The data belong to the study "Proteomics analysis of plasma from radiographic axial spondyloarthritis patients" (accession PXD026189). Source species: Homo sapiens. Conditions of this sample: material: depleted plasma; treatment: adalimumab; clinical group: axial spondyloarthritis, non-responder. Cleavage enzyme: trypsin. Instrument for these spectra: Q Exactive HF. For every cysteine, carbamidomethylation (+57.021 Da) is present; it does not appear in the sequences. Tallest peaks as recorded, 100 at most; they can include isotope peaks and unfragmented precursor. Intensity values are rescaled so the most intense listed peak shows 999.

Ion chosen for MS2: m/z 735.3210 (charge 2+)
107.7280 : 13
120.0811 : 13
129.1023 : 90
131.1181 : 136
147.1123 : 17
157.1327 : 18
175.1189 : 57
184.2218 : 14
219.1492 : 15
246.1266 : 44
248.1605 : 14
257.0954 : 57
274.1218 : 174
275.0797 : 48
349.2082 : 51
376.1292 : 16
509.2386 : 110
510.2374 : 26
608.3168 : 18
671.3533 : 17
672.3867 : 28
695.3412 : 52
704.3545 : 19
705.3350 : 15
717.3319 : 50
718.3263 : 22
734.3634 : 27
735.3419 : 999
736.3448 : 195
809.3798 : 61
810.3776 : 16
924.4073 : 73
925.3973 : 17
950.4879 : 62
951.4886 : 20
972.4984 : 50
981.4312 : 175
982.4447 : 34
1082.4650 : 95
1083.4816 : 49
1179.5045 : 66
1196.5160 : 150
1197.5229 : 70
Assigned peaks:
147.1123 y1 +K
248.1605 y2 +T
349.2082 y3 +T
509.2386 y4 +C
695.3412 y6 +SV
809.3798 y7 +N
924.4073 y8 +D
981.4312 y9 +G
1082.4650 y10 +T
1196.5160 y11 +N
274.1218 b2 +LC
129.1023 y1-18
1179.5045 y11-17
246.1266 a2
275.0797 int(CN)
376.1292 int(CNT)
510.2374 y4 isotope
810.3776 y7 isotope
1197.5229 y11 isotope
Best match: LCNTGDNSVCTTK
Match confidence: 99%
Monoisotopic mass: 1468.6286 Da
Precursor error: -0.8 ppm
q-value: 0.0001
From protein: Plasma kallikrein (KLKB1, P03952)
Measured neutral mass: 1468.627 Da
Residues the ladder does not order: L1-C2, S8-V9